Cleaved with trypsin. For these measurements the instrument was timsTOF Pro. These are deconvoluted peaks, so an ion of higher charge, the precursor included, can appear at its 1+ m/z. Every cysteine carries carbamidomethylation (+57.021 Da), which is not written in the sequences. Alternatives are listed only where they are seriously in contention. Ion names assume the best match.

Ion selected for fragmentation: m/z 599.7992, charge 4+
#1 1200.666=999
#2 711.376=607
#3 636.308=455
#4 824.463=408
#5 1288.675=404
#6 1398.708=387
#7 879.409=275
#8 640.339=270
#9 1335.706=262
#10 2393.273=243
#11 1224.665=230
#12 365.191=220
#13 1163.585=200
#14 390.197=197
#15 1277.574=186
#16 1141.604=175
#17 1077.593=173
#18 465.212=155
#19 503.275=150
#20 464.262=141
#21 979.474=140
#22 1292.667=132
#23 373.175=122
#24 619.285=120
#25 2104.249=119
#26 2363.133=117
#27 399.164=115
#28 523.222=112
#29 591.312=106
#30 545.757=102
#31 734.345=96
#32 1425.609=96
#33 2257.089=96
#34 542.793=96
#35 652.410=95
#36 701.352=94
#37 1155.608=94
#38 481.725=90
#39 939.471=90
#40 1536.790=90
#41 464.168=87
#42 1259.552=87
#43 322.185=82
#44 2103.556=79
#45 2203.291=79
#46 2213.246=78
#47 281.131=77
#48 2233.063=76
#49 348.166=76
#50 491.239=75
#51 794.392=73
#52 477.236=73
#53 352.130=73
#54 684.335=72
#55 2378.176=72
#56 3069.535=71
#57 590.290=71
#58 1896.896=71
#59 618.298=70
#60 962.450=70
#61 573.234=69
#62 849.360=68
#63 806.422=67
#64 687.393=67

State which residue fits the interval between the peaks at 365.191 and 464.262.
The peaks are 99.071 apart, matching valine (V) with residue mass 99.068.

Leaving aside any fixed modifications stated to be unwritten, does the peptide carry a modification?
Yes. Modification entry: oxidation on M13.

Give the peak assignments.
390.197 is y3 +QDK, 503.275 is y4 +L, 640.339 is y5 +H, 711.376 is y6 +A, 824.463 is y7 +I, 542.793 is y9^2 +M(ox)L, 1141.604 is y10 +G, 1288.675 is y11 +F, 365.191 is b3 +LNH, 464.262 is b4 +V, 636.308 is b6 +GD, 879.409 is b8 +WG, 373.175 is y3-NH3, 1224.665 is y11-CH4SO, 1398.708 is y12-H2O, 348.166 is b3-NH3, 618.298 is b6-H2O, 619.285 is b6-NH3, 962.450 is b9-H2O, 481.725 is b9-H2O^2, 545.757 is b10-H2O^2, 2233.063 is b20-NH3, 322.185 is int IAH, 352.130 is int FGM(ox), 465.212 is int FGM(ox)L

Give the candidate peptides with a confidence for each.
LNHVGDWGTQFGM(ox)LIAHLQDK (high)

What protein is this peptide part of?
Arginine--tRNA ligase, cytoplasmic (Rars1, Q9D0I9), residues 235 to 255.

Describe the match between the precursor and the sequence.
Error -2.8 ppm vs. calculated m/z 599.8009.